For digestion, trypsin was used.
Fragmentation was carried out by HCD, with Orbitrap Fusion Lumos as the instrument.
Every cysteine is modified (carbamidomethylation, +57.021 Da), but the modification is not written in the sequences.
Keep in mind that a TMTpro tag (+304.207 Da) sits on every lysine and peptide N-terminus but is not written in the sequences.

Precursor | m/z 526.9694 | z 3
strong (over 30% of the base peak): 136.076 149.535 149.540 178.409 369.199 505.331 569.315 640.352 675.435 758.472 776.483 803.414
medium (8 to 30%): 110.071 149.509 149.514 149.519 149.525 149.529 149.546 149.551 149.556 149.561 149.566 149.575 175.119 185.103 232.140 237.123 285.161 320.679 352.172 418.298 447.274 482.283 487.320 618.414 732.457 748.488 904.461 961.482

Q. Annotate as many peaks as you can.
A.
175.12 → y1 +R
232.14 → y2 +G
369.20 → y3 +H
185.10 → y3^2
482.28 → y4 +L
569.32 → y5 +S
285.16 → y5^2
640.35 → y6 +A
320.68 → y6^2
803.41 → y7 +Y
904.46 → y8 +T
961.48 → y9 +G
418.30 → b1 +L
505.33 → b2 +S
618.41 → b3 +L
675.44 → b4 +G
776.48 → b5 +T
352.17 → y3-17
487.32 → b2-18
758.47 → b5-18
748.49 → a5
110.07 → imm. H
136.08 → imm. Y

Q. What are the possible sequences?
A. LSLGTYASLHGR, probability 99%

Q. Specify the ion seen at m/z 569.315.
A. The m/z 569.315 peak is y5, meaning the last 5 residues (SLHGR), charge 1+.

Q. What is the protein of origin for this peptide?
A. LIM domain and actin-binding protein 1 (LIMA1, Q9UHB6), residues 424 to 435.

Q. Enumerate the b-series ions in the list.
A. b1, b2, b3, b4 and b5.